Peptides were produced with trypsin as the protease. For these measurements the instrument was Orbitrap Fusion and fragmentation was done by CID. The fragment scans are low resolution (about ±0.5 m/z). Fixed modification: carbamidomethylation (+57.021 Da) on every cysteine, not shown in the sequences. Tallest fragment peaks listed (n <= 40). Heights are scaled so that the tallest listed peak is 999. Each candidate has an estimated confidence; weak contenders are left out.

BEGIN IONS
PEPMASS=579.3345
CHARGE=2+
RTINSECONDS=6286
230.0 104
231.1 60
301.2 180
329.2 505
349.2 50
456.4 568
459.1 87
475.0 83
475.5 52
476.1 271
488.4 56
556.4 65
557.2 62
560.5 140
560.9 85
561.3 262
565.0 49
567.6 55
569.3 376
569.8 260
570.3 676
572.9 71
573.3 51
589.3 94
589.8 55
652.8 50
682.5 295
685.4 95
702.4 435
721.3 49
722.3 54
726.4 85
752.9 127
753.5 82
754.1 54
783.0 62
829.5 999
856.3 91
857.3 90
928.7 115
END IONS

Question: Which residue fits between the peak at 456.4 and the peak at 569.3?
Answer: Here the gap is 112.9, a match for leucine or isoleucine (L/I) with its residue mass of 113.1.

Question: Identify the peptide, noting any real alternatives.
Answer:
  NDVFLLPALR: 0.99

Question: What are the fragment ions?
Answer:
456.4	y4+
569.3	y5+
682.5	y6+
829.5	y7+
928.7	y8+
230.0	b2+
329.2	b3+
476.1	b4+
589.3	b5+
702.4	b6+
459.1	b4-NH3+
685.4	b6-NH3+
301.2	a3+
561.3	a5+
570.3	p-H2O++

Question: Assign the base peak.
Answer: That's y7+ at m/z 829.5, in other words the last 7 residues (FLLPALR), charge 1+.

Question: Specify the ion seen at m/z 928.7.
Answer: The ion y8+ gives the peak at m/z 928.7; it corresponds to the last 8 residues (VFLLPALR), charge 1+.